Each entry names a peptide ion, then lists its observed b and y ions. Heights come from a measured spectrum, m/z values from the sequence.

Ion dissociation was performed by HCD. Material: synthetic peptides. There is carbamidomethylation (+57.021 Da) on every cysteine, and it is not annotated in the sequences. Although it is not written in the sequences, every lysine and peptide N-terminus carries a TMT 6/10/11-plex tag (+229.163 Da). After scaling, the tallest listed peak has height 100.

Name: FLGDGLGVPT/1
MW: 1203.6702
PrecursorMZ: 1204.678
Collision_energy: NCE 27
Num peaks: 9
377.24 3 b1
490.32 5 b2
547.34 2 b3
662.37 26 b4
719.39 4 b5
832.48 13 b6
889.50 26 b7
988.57 100 b8
1085.62 1 b9

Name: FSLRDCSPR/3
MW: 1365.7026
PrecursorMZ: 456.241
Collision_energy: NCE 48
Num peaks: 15
136.59 2 y2++
175.12 100 y1
272.17 57 y2
359.20 23 y3
367.23 13 b4++
377.24 93 b1
395.68 2 y6++
424.75 34 b5++
452.23 2 y7++
464.27 91 b2
495.74 5 y8++
504.76 4 b6++
519.23 56 y4
577.35 13 b3
634.26 18 y5

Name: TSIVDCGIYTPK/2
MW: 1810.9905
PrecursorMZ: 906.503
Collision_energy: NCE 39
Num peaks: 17
331.22 39 b1
376.28 37 y1
418.25 79 b2
473.33 100 y2
531.33 55 b3
574.38 12 y3
630.40 22 b4
737.44 7 y4
745.43 49 b5
850.52 1 y5
905.46 16 b6
962.48 39 b7
1067.58 2 y7
1075.57 11 b8
1182.60 1 y8
1238.63 4 b9
1339.68 1 b10